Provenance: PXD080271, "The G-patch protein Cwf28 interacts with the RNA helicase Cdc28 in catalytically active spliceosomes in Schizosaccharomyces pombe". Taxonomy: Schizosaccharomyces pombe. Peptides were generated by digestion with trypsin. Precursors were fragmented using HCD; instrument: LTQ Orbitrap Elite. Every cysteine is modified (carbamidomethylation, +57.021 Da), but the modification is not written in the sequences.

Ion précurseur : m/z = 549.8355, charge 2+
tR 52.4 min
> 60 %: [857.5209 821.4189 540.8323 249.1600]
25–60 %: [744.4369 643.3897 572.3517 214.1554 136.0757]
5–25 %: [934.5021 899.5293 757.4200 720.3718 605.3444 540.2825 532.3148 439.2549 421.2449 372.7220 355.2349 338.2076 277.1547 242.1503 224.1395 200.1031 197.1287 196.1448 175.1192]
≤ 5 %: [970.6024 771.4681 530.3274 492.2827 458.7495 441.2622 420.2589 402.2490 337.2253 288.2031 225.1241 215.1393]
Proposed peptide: QILTAGLNIR, firm
Modified residues: none
Chemical formula: C48H87N15O14
Precursor error: +0.7 ppm
Taxon: Schizosaccharomyces pombe
Neutral mass: 1097.656 Da
Interpreted peaks: y1 = 175.1192 | int(LT-H2O) = 197.1287 | a2 = 214.1554 | int(LT) = 215.1393 | b2-H2O = 224.1395 | b2-NH3 = 225.1241 | b2 = 242.1503 | y2 = 288.2031 | b3-H2O = 337.2253 | b3-NH3 = 338.2076 | b3 = 355.2349 | y7++ = 372.7220 | y3 = 402.2490 | y8-H2O++ = 420.2589 | b4-NH3 = 439.2549 | p-H2O++ = 540.8323 | y5 = 572.3517 | y6 = 643.3897 | y7 = 744.4369 | y8 = 857.5209 | y9 = 970.6024